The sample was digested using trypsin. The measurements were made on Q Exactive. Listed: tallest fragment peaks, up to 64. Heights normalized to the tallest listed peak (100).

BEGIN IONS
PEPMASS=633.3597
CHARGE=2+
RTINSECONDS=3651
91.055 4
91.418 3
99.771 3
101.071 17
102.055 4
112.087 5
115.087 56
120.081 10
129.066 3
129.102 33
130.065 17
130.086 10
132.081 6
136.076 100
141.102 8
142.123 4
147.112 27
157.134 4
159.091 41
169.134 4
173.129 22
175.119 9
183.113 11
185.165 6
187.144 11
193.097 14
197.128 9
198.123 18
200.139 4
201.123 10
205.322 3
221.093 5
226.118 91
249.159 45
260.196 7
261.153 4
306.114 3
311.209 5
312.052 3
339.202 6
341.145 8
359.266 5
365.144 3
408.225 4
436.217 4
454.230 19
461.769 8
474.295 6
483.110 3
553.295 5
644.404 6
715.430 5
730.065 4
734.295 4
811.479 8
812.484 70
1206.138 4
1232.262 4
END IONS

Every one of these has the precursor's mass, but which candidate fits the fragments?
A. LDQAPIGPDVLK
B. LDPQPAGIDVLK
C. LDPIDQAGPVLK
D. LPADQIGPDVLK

Option B. Matches (b and y ions) = 4 for A, 8 for B, 3 for C and 4 for D.

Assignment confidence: 99%
Marked peaks: 101.071 = Imm-Q; 129.102 = y1-H2O; 130.086 = y1-NH3; 147.112 = y1; 201.123 = a2; 226.118 = PAG internal; 260.196 = y2; 339.202 = PAGI internal; 341.145 = DPQ internal; 359.266 = y3; 436.217 = b4-H2O; 454.230 = b4; 461.769 = y9-H2O^2+; 474.295 = y4; 553.295 = PAGIDV internal; 644.404 = y6; 715.430 = y7; 812.484 = y8